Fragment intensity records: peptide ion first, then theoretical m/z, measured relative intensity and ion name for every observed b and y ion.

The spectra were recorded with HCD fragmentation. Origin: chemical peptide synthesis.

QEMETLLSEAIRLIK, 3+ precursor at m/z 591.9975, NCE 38
147.1128	26	y1
187.1441	23	y3^2
258.1085	10	b2
260.1969	6	y2
357.2552	4	y6^2
373.2809	3	y3
389.1489	2	b3
421.7766	3	y7^2
465.2926	17	y8^2
521.8346	14	y9^2
529.3820	12	y4
578.3766	7	y10^2
619.2392	2	b5
628.9005	9	y11^2
642.4661	15	y5
713.5032	34	y6
814.4398	2	b14^2
842.5458	27	y7
929.5778	100	y8
1042.6619	39	y9
1155.7460	6	y10
1256.7937	3	y11

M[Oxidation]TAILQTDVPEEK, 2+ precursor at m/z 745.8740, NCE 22
147.1128	2	y1
249.0903	41	b2
276.1554	5	y2
320.1275	23	b3
433.2115	45	b4
502.2508	100	y4
546.2956	18	b5
601.3192	13	y5
621.8325	1	y11^2
674.3542	10	b6
716.3461	11	y6
775.4019	5	b7
817.3938	31	y7
890.4288	9	b8
945.4524	44	y8
989.4972	42	b9
1058.5364	72	y9
1171.6205	31	y10
1242.6576	16	y11
1344.6351	2	b12

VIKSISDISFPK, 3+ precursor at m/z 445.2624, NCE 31
147.1128	43	y1
213.1598	14	b2
244.1656	100	y2
372.2185	11	b7^2
478.2660	51	y4
561.3137	49	y10^2
591.3501	20	y5
706.3770	27	y6
743.4298	18	b7
793.4091	20	y7
993.5251	33	y9

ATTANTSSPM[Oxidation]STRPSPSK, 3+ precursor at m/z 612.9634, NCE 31
147.1128	22	y1
173.0921	58	b2
274.1397	12	b3
331.1976	13	y3
552.2793	71	y10^2
595.7953	38	y11^2
639.3113	57	y12^2
689.8352	53	y13^2
746.8566	100	y14^2
782.3752	62	y15^2
831.3843	20	b9
832.8990	55	y16^2

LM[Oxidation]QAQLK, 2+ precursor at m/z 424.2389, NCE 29
147.1128	51	y1
260.1969	31	y2
261.1267	39	b2
367.6969	25	y6^2
388.2554	18	y3
389.1853	20	b3
459.2926	34	y4
460.2224	6	b4
587.3511	100	y5
701.3651	29	b6
734.3865	83	y6

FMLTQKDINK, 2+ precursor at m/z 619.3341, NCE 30
147.1128	32	y1
261.1557	28	y2
279.1162	88	b2
374.2398	21	y3
392.2002	16	b3
423.7376	15	y7^2
480.2797	51	y8^2
489.2599	15	b8^2
489.2667	15	y4
493.2479	4	b4
545.7999	36	y9^2
617.3617	22	y5
621.3065	3	b5
745.4203	23	y6
749.4014	3	b6
846.4680	80	y7
864.4284	24	b7
959.5520	100	y8
977.5125	12	b8
1090.5925	10	y9
1091.5554	11	b9

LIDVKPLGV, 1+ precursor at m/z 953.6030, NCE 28
175.1077	1	y2
227.1754	15	b2
288.1918	2	y3
342.2024	100	b3
385.2445	34	y4
441.2708	57	b4
513.3395	30	y5
569.3657	16	b5
612.4079	21	y6
666.4185	10	b6
727.4349	7	y7
779.5026	15	b7
836.5240	7	b8
840.5189	1	y8

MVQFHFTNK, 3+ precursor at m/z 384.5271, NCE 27
147.1128	43	y1
231.1162	39	b2
255.1396	2	y4^2
261.1557	35	y2
322.1547	3	b5^2
323.6690	43	y5^2
359.1747	5	b3
362.2034	52	y3
397.2032	37	y6^2
461.2325	39	y7^2
509.2718	100	y4
510.7667	96	y8^2
643.3021	5	b5
646.3307	73	y5
793.3992	97	y6
921.4577	11	y7

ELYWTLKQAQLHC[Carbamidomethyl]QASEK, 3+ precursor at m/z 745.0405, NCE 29
147.1128	22	y1
243.1339	55	b2
276.1554	5	y2
363.1874	11	y3
406.1973	22	b3
430.1900	17	y7^2
434.2245	4	y4
562.2831	5	y5
586.2798	7	y10^2
592.2766	6	b4
650.3091	14	y11^2
693.3243	7	b5
714.3566	36	y12^2
722.3138	28	y6
770.8987	41	y13^2
821.4225	100	y14^2
859.3727	35	y7
914.4622	85	y15^2
972.4567	18	y8
979.4831	5	b16^2
995.9938	66	y16^2
1100.5153	8	y9
1133.5990	5	b9
1171.5525	16	y10
1299.6110	14	y11
1427.7059	5	y12